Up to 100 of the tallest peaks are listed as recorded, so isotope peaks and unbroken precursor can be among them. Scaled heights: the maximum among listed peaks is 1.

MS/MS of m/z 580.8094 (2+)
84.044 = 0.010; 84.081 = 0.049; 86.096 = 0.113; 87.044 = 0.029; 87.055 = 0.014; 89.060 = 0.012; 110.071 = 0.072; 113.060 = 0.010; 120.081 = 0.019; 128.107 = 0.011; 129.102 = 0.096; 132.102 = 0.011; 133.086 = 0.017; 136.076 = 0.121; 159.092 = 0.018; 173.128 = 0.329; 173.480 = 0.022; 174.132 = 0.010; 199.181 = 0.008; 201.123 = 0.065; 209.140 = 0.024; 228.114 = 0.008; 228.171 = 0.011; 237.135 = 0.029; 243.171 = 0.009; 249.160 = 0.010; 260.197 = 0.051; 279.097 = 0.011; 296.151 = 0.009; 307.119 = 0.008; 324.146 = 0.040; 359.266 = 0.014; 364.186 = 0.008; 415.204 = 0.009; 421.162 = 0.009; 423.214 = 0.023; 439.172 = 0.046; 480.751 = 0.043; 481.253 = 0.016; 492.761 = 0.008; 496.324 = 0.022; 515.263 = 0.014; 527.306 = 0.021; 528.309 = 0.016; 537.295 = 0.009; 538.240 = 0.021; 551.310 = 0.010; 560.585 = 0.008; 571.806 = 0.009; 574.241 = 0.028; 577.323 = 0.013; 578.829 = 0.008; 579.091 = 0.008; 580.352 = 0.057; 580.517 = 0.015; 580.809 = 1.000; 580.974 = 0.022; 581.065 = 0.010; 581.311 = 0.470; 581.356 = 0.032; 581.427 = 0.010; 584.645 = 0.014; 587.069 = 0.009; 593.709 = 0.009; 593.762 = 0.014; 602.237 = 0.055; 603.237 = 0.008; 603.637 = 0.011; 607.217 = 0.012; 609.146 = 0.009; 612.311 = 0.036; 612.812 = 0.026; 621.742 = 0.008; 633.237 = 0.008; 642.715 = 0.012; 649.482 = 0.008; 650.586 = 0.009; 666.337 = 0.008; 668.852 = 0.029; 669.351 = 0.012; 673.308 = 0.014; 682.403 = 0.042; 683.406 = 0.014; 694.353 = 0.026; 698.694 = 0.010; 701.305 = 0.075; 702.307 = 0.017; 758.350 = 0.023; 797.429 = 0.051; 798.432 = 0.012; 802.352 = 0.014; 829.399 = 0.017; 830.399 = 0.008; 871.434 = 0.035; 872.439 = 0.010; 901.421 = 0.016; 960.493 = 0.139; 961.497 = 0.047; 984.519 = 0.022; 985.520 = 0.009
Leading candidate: SLYDWHVKL
Probability: 99%
Lower-ranked matches: none in contention
Mods: none
Molecular formula: C56H81N13O14
Share of listed intensity explained: 75%
Cleavages seen: 8 of 8
From protein: Ubiquitin-conjugating enzyme E2 Q2 (UBE2Q2, Q8WVN8)
Measured neutral mass: 1159.604 Da
Stretches of unproven order: none
Fragment ions: 84.081: imm K-NH3, 86.096: imm L/I, 110.071: imm H, 132.102: y1, 136.076: imm Y, 159.092: imm W, 173.128: a2, 174.132: a2 isotope, 201.123: b2, 209.140: int HV-CO, 228.171: int VK, 237.135: int HV, 243.171: y2-NH3, 260.197: y2, 279.097: int YD, 296.151: int WH-CO, 324.146: int WH, 359.266: y3, 364.186: b3, 423.214: int WHV, 439.172: int DWH, 480.751: y7++, 481.253: y7++ isotope, 496.324: y4, 515.263: b8++, 537.295: y8++, 538.240: int DWHV, 551.310: int WHVK, 571.806: parent-H2O++, 580.809: parent++, 581.311: parent++ isotope, 602.237: int YDWH, 603.237: int YDWH isotope, 682.403: y5, 683.406: y5 isotope, 797.429: y6, 798.432: y6 isotope, 802.352: b6, 901.421: b7, 960.493: y7, 961.497: y7 isotope

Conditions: The sample was prepared from Homo sapiens. Conditions of this sample: run type: fraction series; strain: SK-N-MC expressing HLA-A*02:01; material: cells; health: Ewing sarcoma; treatment: interferon gamma; dose: 100 IU/mL; time: 24 h; extract: HLA class I peptides (bb7.2 immunoprecipitation); fraction: 8. No digest: the peptides were measured without adding a protease. The spectra come from Orbitrap Fusion, and fragmentation was by HCD.